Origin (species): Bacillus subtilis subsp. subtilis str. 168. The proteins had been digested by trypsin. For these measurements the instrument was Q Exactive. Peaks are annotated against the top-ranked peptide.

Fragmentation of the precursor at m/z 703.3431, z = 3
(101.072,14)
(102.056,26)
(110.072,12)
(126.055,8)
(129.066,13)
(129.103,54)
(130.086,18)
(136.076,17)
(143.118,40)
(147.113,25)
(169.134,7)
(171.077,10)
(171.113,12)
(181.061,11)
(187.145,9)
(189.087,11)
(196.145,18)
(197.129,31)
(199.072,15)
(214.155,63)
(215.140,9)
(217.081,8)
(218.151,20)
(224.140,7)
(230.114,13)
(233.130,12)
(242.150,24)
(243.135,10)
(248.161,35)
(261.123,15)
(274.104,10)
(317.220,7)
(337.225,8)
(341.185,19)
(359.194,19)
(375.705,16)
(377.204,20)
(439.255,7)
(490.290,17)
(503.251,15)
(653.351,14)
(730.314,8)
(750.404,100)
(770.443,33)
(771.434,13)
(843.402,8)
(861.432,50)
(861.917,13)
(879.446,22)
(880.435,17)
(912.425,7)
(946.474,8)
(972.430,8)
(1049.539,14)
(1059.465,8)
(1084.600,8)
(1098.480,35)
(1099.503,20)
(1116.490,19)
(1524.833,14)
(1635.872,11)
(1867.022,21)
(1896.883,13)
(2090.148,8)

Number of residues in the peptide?
Length: 20 residues.

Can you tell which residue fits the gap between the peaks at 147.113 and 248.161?
The match is threonine (T): gap 101.048, residue mass 101.048.

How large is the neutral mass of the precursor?
It comes to 2107.007 Da, via (m/z − 1.00728) × 3.

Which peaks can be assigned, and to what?
147.113: y1 +K; 248.161: y2 +T; 377.204: y3 +E; 490.290: y4 +L; 653.351: y5 +Y; 750.404: y6 +P; 375.705: y6++; 879.446: y7 +E; 1049.539: y9 +GI; 861.432: y16++; 946.474: y18++ +GI; 217.081: b2 +ES; 274.104: b3 +G; 843.402: b9; 1059.465: b11 +SE; 1116.490: b12 +G; 129.103: y1-H2O; 130.086: y1-NH3; 359.194: y3-H2O; 199.072: b2-H2O; 912.425: b10-H2O; 1098.480: b12-H2O; 102.056: a1; 189.087: a2; 143.118: internal-GI-CO; 171.113: internal-GI; 215.140: internal-IE-CO; 233.130: internal-PY-CO; 243.135: internal-IE; 261.123: internal-PY; 503.251: internal-IEPY; 136.076: imm(Y)

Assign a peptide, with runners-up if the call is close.
ESGIGREGGSEGIEPYLETK
Posterior probability: 99%

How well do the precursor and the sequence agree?
By calculation the m/z is 703.3429, which means an error of +0.3 ppm.

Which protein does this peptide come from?
Succinate-semialdehyde dehydrogenase [NADP(+)] (gabD, P94428), residues 437 to 456.

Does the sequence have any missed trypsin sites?
1: after R6.

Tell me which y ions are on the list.
y1, y2, y3, y4, y5, y6, y7, y9, y16 and y18.